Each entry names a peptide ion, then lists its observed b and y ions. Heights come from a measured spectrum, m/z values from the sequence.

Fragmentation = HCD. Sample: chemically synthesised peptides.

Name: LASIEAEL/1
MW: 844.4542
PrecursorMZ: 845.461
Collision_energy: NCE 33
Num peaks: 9
132.1019 7 y1
185.1284 40 b2
261.1445 15 y2
272.1605 100 b3
332.1816 9 y3
461.2242 7 y4
514.2871 17 b5
585.3243 12 b6
714.3668 8 b7

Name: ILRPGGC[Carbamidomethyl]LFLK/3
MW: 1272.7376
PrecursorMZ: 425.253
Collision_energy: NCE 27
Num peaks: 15
147.1128 6 y1
204.1363 1 y3++
227.1754 1 b2
260.1969 5 y2
377.7051 2 b7++
383.2765 1 b3
407.2653 3 y3
446.2415 2 y8++
507.7813 1 b9++
520.3494 2 y4
524.2921 25 y9++
580.8340 100 y10++
754.4028 4 b7
891.4757 4 y8
1014.5554 4 b9

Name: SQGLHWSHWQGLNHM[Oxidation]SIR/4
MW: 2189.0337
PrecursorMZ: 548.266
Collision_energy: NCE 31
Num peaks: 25
175.1190 12 y1
216.0979 41 b2
273.1194 21 b3
330.1683 15 y5++
375.2350 21 y3
387.1898 3 y6++
467.2199 3 b8++
472.2426 6 y8++
523.2623 6 b5
536.2719 3 y9++
556.6002 6 y13+++
556.9308 15 b14+++
602.2865 50 y14+++
629.3115 24 y10++
652.7996 9 b11++
658.9883 53 y16+++
659.3293 100 y5
697.8409 6 y11++
741.3569 12 y12++
766.3631 12 b13++
773.3723 6 y6
834.3966 18 y13++
834.8926 15 b14++
933.4326 6 b8
943.4778 12 y8

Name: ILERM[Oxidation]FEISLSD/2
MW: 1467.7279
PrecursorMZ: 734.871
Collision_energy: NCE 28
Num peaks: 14
134.0448 20 y1
221.0768 100 y2
227.1754 10 b2
334.1609 20 y3
421.1929 25 y4
468.2364 35 b7++
524.7784 30 b8++
568.2944 50 b9++
659.3545 10 b5
668.3525 35 b11++
935.4655 60 b7
1048.5496 80 b8
1135.5817 80 b9
1248.6656 50 b10

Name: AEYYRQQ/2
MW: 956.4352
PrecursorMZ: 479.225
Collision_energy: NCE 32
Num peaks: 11
147.0764 5 y1
201.0870 31 b2
275.1350 2 y2
364.1503 2 b3
379.1850 5 y5++
431.2361 21 y3
594.2994 53 y4
683.3148 4 b5
757.3628 100 y5
811.3734 1 b6
886.4053 7 y6

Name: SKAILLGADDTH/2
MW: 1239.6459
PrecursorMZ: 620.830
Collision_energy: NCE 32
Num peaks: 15
156.0768 99 y1
216.1343 63 b2
257.1244 48 y2
287.1714 51 b3
372.1514 14 y3
400.2554 42 b4
487.1783 27 y4
513.3395 29 b5
558.2155 11 y5
615.2369 100 y6
626.4236 16 b6
728.3210 92 y7
841.4050 96 y8
954.4891 36 y9
1025.5262 52 y10

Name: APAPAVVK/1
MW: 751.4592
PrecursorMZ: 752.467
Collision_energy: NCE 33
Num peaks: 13
147.1128 8 y1
169.0972 43 b2
240.1343 26 b3
246.1812 13 y2
337.1870 25 b4
345.2496 16 y3
408.2242 22 b5
416.2867 5 y4
507.2926 50 b6
513.3395 100 y5
584.3766 13 y6
606.3610 21 b7
681.4294 13 y7

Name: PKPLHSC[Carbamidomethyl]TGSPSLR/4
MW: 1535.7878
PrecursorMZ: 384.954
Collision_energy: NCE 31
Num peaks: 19
175.1190 35 y1
226.1550 28 b2
236.6475 51 y4++
280.1635 4 y5++
287.1790 4 b5++
288.2030 24 y2
330.6950 4 b6++
355.8430 3 b10+++
375.2350 100 y3
410.7104 6 b7++
439.2134 4 y8++
461.2342 6 b8++
472.2878 99 y4
489.7449 14 b9++
533.2609 7 b10++
559.3198 6 y5
573.3508 3 b5
616.3413 2 y6
978.4825 2 b9

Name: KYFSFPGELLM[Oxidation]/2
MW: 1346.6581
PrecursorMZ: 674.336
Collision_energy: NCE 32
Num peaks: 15
166.0532 100 y1
279.1373 37 y2
292.1656 3 b2
392.2214 3 y3
439.2340 6 b3
478.7292 3 b8++
526.2660 4 b4
535.2713 1 b9++
673.3344 26 b5
675.3382 31 y6
822.4066 3 y7
827.4086 6 b7
956.4512 36 b8
1069.5353 38 b9
1182.6194 21 b10

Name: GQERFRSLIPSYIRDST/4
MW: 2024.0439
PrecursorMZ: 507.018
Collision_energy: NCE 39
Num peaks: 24
120.0655 23 y1
186.0873 7 b2
207.0975 1 y2
387.7039 18 b6++
431.2199 49 b7++
469.7325 3 y8++
471.2310 3 b4
478.2256 47 y4
487.7620 100 b8++
544.3040 94 b9++
568.6495 2 b14+++
591.3097 70 y5
592.8304 4 b10++
606.9918 6 b15+++
618.2994 2 b5
636.0025 1 b16+++
636.3464 30 b11++
704.3832 15 y12++
717.8781 4 b12++
754.3730 31 y6
774.4006 2 b6
841.4050 20 y7
938.4578 5 y8
974.5167 3 b8

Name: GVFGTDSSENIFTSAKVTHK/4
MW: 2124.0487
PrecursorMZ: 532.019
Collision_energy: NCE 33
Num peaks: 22
147.1128 55 y1
157.0972 50 b2
284.1717 23 y2
385.2194 32 y3
385.7296 20 y7++
436.2534 29 y8++
484.2878 20 y4
509.7876 100 y9++
566.3297 25 y10++
612.3828 20 y5
623.3511 45 y11++
683.4199 23 y6
687.8724 8 y12++
731.3884 21 y13++
770.4519 49 y7
774.9045 18 y14++
832.4179 20 y15++
871.4996 67 y8
882.9418 9 y16++
911.4525 8 y17++
1018.5680 65 y9
1131.6521 7 y10

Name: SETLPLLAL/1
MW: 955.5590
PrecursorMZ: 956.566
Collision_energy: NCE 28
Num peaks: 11
217.0819 4 b2
316.2231 8 y3
318.1296 19 b3
429.3072 1 y4
431.2137 9 b4
526.3599 100 y5
528.2664 9 b5
639.4440 5 y6
641.3505 22 b6
754.4345 14 b7
825.4716 8 b8

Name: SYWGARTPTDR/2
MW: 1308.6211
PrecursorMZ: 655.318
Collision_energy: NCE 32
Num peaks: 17
175.1190 100 y1
251.1026 9 b2
290.1459 3 y2
373.2012 1 y6++
408.7198 2 y7++
437.1819 4 b3
437.2305 2 y8++
488.2463 15 y4
494.2034 4 b4
530.2701 9 y9++
565.2405 3 b5
589.2940 13 y5
611.8018 4 y10++
721.3416 8 b6
822.3893 5 b7
1020.4897 5 b9
1135.5167 65 b10

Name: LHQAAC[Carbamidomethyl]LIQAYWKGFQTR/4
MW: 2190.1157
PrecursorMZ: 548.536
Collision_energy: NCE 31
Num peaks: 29
175.1190 19 y1
251.1503 16 b2
261.1452 1 b5++
276.1666 4 y2
341.1605 27 b6++
368.7086 13 y6++
379.2088 11 b3
397.7025 14 b7++
404.2252 8 y3
450.2459 22 b4
461.7483 22 y7++
521.2831 42 b5
543.2800 38 y8++
551.2936 9 y4
578.7985 63 y9++
608.3151 100 y5
635.3240 22 b11++
642.8278 86 y10++
681.3137 73 b6
693.3511 3 y17+++
699.3699 57 y11++
736.4100 54 y6
755.9119 19 y12++
794.3978 76 b7
835.9272 4 y13++
907.4818 10 b8
922.4894 34 y7
1085.5527 24 y8
1156.5898 11 y9